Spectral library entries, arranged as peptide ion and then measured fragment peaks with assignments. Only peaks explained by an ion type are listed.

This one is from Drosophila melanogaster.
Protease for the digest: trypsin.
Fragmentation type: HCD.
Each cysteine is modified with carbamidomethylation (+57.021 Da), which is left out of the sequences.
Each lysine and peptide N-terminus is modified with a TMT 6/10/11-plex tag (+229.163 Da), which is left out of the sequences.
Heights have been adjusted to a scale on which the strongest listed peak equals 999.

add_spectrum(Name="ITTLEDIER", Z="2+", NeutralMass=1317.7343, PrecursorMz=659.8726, masses=[112.087,158.093,175.119,230.170,287.135,315.260,343.255,358.161,417.247,444.303,532.274,545.352,787.480,902.506,976.497], heights=[109,156,877,999,95,199,208,96,475,100,127,194,106,586,246], annotation=["imm. R-17","y1-17","y1","tag ion","y2-17","a1","b1","int(LED)","y3","b2","y4","b3","b5","b6","y8"])
Probability correct: 0.99